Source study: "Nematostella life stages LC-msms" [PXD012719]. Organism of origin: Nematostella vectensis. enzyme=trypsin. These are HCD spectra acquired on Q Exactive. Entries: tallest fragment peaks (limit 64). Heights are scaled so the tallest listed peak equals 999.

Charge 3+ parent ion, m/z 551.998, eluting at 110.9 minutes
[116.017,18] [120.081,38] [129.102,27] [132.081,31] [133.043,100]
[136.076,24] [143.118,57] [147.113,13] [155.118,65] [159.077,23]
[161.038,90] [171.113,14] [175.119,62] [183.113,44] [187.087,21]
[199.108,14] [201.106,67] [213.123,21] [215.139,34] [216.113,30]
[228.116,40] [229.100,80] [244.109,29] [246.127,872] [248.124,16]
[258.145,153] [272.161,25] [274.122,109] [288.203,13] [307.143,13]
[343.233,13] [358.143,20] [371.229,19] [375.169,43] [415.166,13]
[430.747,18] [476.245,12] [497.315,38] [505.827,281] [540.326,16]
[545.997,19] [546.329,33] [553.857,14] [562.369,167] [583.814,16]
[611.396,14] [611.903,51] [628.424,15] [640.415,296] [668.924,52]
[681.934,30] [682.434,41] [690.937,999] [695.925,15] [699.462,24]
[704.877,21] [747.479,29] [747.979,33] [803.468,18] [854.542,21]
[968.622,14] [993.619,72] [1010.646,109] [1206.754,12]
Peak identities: y1 +R = 175.119; y2 +L = 288.203; y5 +ALR = 628.424; y6 +A = 699.462; y9 +PTL = 1010.646; y9++ = 505.827; y10++ +L = 562.369; y11++ +V = 611.903; y12++ +G = 640.415; y13++ +T = 690.937; y14++ +I = 747.479; b2 +C[Carbamidomethyl]I = 274.122; b3 +T = 375.169; y5-NH3 = 611.396; y6-NH3 = 682.434; y9-NH3 = 993.619; y9-NH3++ = 497.315; y10-NH3++ = 553.857; y13-H2O++ = 681.934; a1 = 133.043; a2 = 246.127; prec-H2O+++ = 545.997; prec-NH3+++ = 546.329; int TG = 159.077; int PT-CO = 171.113; int PT = 199.108; int IT = 215.139; int TGV = 258.145; int ITG = 272.161; int ITGV = 371.229; y14++ isotope = 747.979
Ranking: {"C[Carbamidomethyl]ITGVLPTLAALRLR": "high"}
Formula: C73H132N22O19S
Calculated mass: 1652.9760 Da
Backbone bonds with an ion: 10 of 14
Source protein: Vitellogenin (NEMVEDRAFT_v1g205229, A7S177)